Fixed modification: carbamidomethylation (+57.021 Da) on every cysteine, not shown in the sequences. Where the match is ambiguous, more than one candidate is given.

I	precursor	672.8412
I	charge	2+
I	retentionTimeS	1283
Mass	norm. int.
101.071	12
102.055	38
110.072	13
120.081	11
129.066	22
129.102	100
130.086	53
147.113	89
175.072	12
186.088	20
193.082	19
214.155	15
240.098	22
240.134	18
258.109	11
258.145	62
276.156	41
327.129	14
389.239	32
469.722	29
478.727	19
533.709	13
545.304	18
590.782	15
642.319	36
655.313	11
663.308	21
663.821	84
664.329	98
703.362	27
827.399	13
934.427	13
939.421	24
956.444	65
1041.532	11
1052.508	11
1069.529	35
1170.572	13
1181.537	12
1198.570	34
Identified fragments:
  101.071 a1
  102.055 immonium E
  129.102 y1-18
  130.086 y1-17
  147.113 y1
  186.088 int(NA)
  214.155 a2
  258.145 y2-18
  276.156 y2
  389.239 y3
  469.722 b8-18^2+
  478.727 b8^2+
  590.782 b10-18^2+
  642.319 b5
  664.329 parent-17^2+
  703.362 y6
  827.399 b7
  939.421 b8-17
  956.444 b8
  1041.532 a9
  1052.508 b9-17
  1069.529 b9
  1170.572 a10
  1181.537 b10-17
  1198.570 b10
Top hit: QLERDNAELEK
Estimated probability: 0.98
Modified residues: none; Molecular formula: C55H93N17O22; Calculated mass: 1343.6681 Da; Error: -0.2 ppm; Share of listed intensity explained: 75%; Cleavages seen: 5 of 10; From protein: Keratin, type I cuticular Ha4 (KRT34, O76011); Position in protein: 76-86; Species: Homo sapiens; Observed mass: 1343.668 Da; Order not shown by the fragments: Q1-D5, N6-A7

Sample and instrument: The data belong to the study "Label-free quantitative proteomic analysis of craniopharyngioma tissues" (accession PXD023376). The sample analysed here came from Homo sapiens. Conditions of this sample: material: tumor tissue; clinical group: adamantinomatous craniopharyngioma. The proteins were cleaved with trypsin. Instrument used: Q Exactive Plus. Fragmentation used: HCD.